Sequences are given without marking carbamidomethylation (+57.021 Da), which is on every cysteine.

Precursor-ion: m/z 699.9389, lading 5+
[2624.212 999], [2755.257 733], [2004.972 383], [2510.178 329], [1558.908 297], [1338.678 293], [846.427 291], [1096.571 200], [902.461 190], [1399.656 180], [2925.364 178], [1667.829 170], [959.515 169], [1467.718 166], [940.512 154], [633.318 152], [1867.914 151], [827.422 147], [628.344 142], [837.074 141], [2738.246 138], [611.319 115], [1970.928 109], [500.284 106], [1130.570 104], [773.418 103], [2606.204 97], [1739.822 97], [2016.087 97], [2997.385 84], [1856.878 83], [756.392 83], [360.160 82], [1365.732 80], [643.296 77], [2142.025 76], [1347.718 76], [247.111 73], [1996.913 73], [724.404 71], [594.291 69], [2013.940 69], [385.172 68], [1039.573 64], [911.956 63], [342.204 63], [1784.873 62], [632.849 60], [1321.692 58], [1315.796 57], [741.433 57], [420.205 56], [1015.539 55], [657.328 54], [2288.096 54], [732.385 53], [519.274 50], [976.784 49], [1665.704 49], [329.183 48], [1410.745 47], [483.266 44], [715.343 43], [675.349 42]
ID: K(carb)TNLAGLMDGYFHHEASIEGGQHLNVNVMNR 0.80 / (carb)-KTNLAGLMDGYFHHEASIEGGQHLNVNVMNR 0.10
These differ only in where the modification sits.
Observed mass: 3494.658 Da
Ions assigned (best match): 2624.21 y(23); 2755.26 y(24); 2004.97 y(18); 1338.68 y(12); 846.43 y(7); 1096.57 y(9); 2925.36 y(26); 1667.83 y(15); 959.52 y(8); 1467.72 y(13); 633.32 y(5); 1867.91 y(17); 628.34 b(6); 837.07 y(22)^3; 2738.25 y(24)-NH3; 611.32 b(6)-NH3; 500.28 b(4); 2606.20 y(23)-H2O; 1739.82 b(15)-H2O; 360.16 LMD internal; 2142.03 y(19); 724.40 b(7)-NH3; 741.43 b(7); 420.21 y(3); 732.39 y(6); 519.27 y(4); 329.18 TNL internal

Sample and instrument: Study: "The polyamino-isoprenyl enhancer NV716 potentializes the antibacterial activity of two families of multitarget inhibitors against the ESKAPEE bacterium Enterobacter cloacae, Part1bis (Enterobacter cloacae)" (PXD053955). Taxon: Enterobacter cloacae. The sample: strain: ATCC 23355; material: cell lysate; extract: streptavidin enrichment of click-labelled proteins. Cleavage enzyme: trypsin. The instrument was Q Exactive Plus. Peaks come from MaxQuant's processed lists, in which most multiply charged fragments are given as 1+.